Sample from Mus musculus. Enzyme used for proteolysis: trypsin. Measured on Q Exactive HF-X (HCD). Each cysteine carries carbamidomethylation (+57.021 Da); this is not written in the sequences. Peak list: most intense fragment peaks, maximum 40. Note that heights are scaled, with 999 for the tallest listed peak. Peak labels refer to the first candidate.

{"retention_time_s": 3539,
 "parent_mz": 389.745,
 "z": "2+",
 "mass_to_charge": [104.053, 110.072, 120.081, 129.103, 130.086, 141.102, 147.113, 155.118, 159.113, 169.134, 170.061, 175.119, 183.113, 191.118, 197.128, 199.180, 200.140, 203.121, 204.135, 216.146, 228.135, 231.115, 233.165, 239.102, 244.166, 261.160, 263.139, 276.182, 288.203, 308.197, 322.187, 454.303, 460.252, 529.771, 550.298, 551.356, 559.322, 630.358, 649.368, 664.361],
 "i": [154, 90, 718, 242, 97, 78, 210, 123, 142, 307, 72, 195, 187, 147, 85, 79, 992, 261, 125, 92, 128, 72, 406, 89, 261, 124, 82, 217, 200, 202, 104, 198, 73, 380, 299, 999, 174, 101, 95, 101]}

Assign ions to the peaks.
129.103: y1-H2O
130.086: y1-NH3
147.113: y1
200.140: a2
228.135: b2
244.166: y2
276.182: y5++
308.197: internal LPP
454.303: y4
551.356: y5

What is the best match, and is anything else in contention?
NLPPLPK
Certainty: 95%